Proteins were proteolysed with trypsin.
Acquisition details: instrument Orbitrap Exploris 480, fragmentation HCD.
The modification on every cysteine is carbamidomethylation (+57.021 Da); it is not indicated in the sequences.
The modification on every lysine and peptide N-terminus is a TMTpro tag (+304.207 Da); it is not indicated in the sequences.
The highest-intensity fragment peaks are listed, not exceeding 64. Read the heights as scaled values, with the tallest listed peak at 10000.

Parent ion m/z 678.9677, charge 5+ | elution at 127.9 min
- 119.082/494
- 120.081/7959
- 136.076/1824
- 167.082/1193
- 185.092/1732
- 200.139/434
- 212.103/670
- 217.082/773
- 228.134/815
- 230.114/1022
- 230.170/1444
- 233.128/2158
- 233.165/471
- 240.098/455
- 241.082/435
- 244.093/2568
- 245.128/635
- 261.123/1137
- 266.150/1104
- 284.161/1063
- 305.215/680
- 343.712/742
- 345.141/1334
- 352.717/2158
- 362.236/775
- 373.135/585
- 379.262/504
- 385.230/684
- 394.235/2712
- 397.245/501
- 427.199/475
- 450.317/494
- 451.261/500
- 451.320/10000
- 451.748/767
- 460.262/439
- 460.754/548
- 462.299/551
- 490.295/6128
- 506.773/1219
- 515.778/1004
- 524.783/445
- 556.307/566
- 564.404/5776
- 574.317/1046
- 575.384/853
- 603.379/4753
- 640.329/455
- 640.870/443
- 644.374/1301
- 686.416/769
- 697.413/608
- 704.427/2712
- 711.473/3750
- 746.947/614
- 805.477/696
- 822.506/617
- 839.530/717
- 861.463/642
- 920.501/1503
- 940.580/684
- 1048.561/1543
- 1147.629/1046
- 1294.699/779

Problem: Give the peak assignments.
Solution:
451.32 y1 +K
564.40 y2 +L
711.47 y3 +F
839.53 y4 +Q
940.58 y5 +T
362.24 b1 +G
490.30 b2 +Q
603.38 b3 +L
704.43 b4 +T
805.48 b5 +T
920.50 b6 +D
1048.56 b7 +Q
1147.63 b8 +V
1294.70 b9 +F
822.51 y4-17
686.42 b4-18
462.30 a2
575.38 a3
167.08 int PS-18
185.09 int PS
200.14 int QV-28
212.10 int QT-18
217.08 int TD
228.13 int QV
230.11 int QT
233.13 int PY-28
244.09 int DQ
245.13 int FP
261.12 int PY
266.15 int PSV-18
284.16 int PSV
345.14 int TDQ
373.14 int NEE
397.25 int PSVL
640.33 int PSVLNE
120.08 immonium F
136.08 immonium Y
305.22 cleaved tag

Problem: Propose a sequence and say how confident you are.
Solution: GQLTTDQVFPYPSVLNEEQTQFLK
Assignment confidence: very strong

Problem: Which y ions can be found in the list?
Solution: y1, y2, y3, y4 and y5.

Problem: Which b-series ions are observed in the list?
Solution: b1, b2, b3, b4, b5, b6, b7, b8 and b9.

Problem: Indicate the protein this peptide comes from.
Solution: Very long-chain specific acyl-CoA dehydrogenase, mitochondrial (ACADVL, P49748), residues 80 to 103.

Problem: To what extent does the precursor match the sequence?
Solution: Referenced to the computed m/z of 678.9674, the error is +0.5 ppm.